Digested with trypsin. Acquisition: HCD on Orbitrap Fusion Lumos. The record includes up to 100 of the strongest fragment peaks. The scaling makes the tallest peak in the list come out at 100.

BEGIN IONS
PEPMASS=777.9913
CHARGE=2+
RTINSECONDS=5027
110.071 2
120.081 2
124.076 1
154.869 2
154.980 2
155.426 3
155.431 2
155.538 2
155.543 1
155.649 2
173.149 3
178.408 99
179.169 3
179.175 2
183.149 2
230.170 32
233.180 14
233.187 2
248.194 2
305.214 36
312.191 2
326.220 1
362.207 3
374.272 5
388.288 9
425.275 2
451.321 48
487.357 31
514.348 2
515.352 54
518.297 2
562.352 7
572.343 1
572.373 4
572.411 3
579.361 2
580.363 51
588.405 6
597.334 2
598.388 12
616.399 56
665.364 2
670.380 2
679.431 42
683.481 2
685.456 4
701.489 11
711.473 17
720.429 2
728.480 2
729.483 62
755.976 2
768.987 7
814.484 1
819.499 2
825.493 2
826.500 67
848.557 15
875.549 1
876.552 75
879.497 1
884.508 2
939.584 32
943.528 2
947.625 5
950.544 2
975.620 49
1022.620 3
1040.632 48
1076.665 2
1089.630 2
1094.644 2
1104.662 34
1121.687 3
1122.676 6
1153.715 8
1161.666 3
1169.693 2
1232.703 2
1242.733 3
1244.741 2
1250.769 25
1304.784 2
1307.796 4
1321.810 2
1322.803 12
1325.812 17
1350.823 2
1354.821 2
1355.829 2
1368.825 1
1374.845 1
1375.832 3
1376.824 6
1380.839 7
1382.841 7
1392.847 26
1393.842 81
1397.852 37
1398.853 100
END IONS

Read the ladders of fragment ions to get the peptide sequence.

The precursor appears at m/z 777.9913 with charge 2+; its neutral mass is 1553.968 Da.

Reading the y ions from the C-terminus, with water plus a proton (19.018) as the start:
y1 451.321: +432.303 = K(+304.21)
y2 580.363: +129.042 = E
y3 679.431: +99.068 = V
y4 826.500: +147.069 = F
y5 939.584: +113.084 = L/I
y6 1040.632: +101.048 = T
y7 1153.715: +113.083 = L/I
Whole peptide (MH+) minus the last y ion: 401.26 = P with the terminal +304.21

For the b series, read from the N-terminus and start from a proton (1.007):
b2 515.352: +514.345 = a gap that fits L/I + P, after taking off the terminal +304.21 (order open)
b3 616.399: +101.047 = T
b4 729.483: +113.084 = L/I
b5 876.552: +147.069 = F
b6 975.620: +99.068 = V
b7 1104.662: +129.042 = E
Last b -> MH+ - H2O (whole peptide): 432.30 = K(+304.21)

This spectrum was matched to [TMTpro]-PITLFVEK[TMTpro], which has a computed mass of 1553.968 Da. The masses do not tell L from I, so that choice is not read from the ladders.

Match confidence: very strong, 99%
Labelled peaks:
b5 876.552
y4 826.500
b4 729.483
b3 616.399
b2 515.352
y2 580.363
b6 975.620
y6 1040.632
y1 451.321
y3 679.431
intact tag 305.214
b7 1104.662
y5 939.584
a2 487.357
b4-18 711.473
a5 848.557
b3-18 598.388
a4 701.489
y7 1153.715
y2-18 562.352
precursor-18^2 768.987
a3 588.405
a1 374.272
a6 947.625
y6-18 1022.620
internal-TLF 362.207
a7 1076.665
imm. F 120.081